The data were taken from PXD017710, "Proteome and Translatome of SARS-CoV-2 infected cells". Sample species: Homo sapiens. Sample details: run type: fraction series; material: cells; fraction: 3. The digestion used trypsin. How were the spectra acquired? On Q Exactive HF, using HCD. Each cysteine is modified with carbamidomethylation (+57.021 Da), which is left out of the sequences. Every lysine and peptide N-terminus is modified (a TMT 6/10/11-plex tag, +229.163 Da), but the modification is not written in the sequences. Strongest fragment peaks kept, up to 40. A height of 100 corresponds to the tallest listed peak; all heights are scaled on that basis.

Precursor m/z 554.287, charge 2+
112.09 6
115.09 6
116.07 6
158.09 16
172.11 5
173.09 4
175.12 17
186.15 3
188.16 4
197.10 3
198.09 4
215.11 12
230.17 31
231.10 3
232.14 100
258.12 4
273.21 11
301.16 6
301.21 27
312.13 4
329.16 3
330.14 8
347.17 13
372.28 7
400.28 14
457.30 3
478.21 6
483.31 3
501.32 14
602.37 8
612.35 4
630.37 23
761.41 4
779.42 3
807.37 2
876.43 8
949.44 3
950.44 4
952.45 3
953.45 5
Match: AVTEMN[Deamidated]GR - 0.99
PTMs: deamidation on N6 | Cleavages seen: 7 of 7 | Neutral mass: 1106.559 Da | Stretches of unproven order: none
Fragment assignments:
112.09 6 immonium R-NH3
115.09 6 unknown
116.07 6 unknown
158.09 16 y1-NH3
172.11 5 unknown
173.09 4 unknown
175.12 17 y1
186.15 3 unknown
188.16 4 unknown
197.10 3 unknown
198.09 4 unknown
215.11 12 y2-NH3
230.17 31 whole tag
231.10 3 y4-NH3(2+)
232.14 100 y2
258.12 4 unknown
273.21 11 a1
301.16 6 unknown
301.21 27 b1
312.13 4 unknown
329.16 3 y3-H2O
330.14 8 y3-NH3
347.17 13 y3
372.28 7 a2
400.28 14 b2
457.30 3 unknown
478.21 6 y4
483.31 3 b3-H2O
501.32 14 b3
602.37 8 a4
612.35 4 b4-H2O
630.37 23 b4
761.41 4 b5
779.42 3 unknown
807.37 2 y7
876.43 8 b6
949.44 3 unknown
950.44 4 unknown
952.45 3 unknown
953.45 5 unknown